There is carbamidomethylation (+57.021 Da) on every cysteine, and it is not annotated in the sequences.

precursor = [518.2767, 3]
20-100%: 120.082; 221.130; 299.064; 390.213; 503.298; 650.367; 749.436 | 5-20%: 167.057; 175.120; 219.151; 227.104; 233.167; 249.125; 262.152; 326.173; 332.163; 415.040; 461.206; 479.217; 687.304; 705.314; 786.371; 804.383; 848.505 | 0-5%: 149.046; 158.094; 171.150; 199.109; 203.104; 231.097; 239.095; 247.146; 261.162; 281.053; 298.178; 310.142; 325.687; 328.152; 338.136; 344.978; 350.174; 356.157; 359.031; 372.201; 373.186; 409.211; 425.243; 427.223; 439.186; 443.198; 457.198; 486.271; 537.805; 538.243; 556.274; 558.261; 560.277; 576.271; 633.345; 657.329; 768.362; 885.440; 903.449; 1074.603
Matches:
#1 TFTEPEVVFLQSR | 99%
Molecular formula: C71H109N17O22
Theoretical neutral mass: 1551.7933 Da
Mass error: +9.6 ppm
Matched intensity: 83%
Bonds covered: 11 of 12
Observed mass: 1551.808 Da
Order not fixed by the main ion series: T1-F2
Assigned peaks: 175.120 = y1 | 262.152 = y2 | 390.213 = y3 | 503.298 = y4 | 650.367 = y5 | 325.687 = y5 2+ | 749.436 = y6 | 848.505 = y7 | 1074.603 = y9 | 537.805 = y9 2+ | 249.125 = b2 | 350.174 = b3 | 479.217 = b4 | 576.271 = b5 | 705.314 = b6 | 804.383 = b7 | 903.449 = b8 | 158.094 = y1-NH3 | 372.201 = y3-H2O | 373.186 = y3-NH3 | 486.271 = y4-NH3 | 633.345 = y5-NH3 | 332.163 = b3-H2O | 461.206 = b4-H2O | 558.261 = b5-H2O | 687.304 = b6-H2O | 786.371 = b7-H2O | 885.440 = b8-H2O | 221.130 = a2 | 199.109 = internal EP-CO | 219.151 = internal VF-CO | 227.104 = internal EP | 233.167 = internal FL-CO | 247.146 = internal VF | 261.162 = internal FL | 310.142 = internal TEP-H2O | 326.173 = internal PEV | 328.152 = internal TEP | 425.243 = internal PEVV | 457.198 = internal TEPE | 120.082 = immonium F

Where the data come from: The sample was prepared from Homo sapiens. Peptides were fragmented with HCD.